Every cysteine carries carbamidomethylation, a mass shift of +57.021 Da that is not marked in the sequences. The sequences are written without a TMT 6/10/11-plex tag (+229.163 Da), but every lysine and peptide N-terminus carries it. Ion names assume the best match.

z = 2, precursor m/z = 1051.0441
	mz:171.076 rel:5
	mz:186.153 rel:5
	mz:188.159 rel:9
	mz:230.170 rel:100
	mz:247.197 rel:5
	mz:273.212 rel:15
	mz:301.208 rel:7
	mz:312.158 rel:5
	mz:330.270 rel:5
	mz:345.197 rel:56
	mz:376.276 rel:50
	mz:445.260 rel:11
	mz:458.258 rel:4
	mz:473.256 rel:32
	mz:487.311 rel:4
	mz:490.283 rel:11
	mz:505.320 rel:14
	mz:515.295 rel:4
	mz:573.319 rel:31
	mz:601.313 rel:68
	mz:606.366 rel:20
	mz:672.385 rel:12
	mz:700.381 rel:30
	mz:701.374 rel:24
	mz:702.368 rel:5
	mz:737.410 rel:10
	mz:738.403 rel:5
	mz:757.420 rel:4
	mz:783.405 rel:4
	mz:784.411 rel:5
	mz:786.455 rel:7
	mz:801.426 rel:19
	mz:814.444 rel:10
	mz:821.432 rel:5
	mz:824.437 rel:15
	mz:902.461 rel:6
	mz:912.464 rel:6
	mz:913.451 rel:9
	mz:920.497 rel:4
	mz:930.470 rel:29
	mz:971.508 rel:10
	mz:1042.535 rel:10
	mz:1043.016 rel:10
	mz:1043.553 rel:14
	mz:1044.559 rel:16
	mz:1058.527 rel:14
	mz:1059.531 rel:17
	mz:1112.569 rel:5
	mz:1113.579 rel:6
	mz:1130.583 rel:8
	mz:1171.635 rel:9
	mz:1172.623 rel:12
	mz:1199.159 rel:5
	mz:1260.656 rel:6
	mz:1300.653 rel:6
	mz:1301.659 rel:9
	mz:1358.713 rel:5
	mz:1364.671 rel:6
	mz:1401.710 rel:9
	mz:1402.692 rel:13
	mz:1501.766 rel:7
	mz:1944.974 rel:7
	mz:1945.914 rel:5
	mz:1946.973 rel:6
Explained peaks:
- cleaved tag, 230.170
- b3, 601.313
- b1, 345.197
- y1, 376.276
- b2, 473.256
- a3, 573.319
- b4, 700.381
- b6, 930.470
- y3, 606.366
- b5, 801.426
- y7 13C, 1059.531
- b7 13C, 1044.559
- y5, 824.437
- y7, 1058.527
- b7, 1043.553
- y2, 505.320
- a4, 672.385
- a2, 445.260
- y6, 971.508
- precursor-NH3++, 1042.535
- y4, 737.410
- y10, 1401.710
- y9 13C, 1301.659
- y8, 1171.635
- b6-NH3, 913.451
- b8, 1130.583
- y9, 1300.653
- b6-H2O, 912.464
- b8-H2O 13C, 1113.579
- b10, 1364.671
- b8-H2O, 1112.569
- b5-NH3, 784.411
- y2-H2O, 487.311
- b5-H2O, 783.405
Candidates:
- DQQVTELSFSMTEK: leaning
- DQQVTEISFSMTEK: doubtful

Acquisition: Species listed for the study: Homo sapiens and Mus musculus. The study identifies ubiquitination substrates of the E3 ligase TRIM2 with ubiquitin-specific proximity labelling and TMT proteomics in transfected HEK293-T cells, maps TMEM106B ubiquitination sites and interactors, and profiles the full proteome of wild type versus TRIM2/TRIM3 double knockout mouse stem cell-derived neurons. Sample conditions: method: TMT isobaric labelling, high pH reversed-phase fractionation, nanoLC-MS/MS DDA; fraction: fraction 10. Proteins were cut into peptides with trypsin. Fragmentation type: HCD.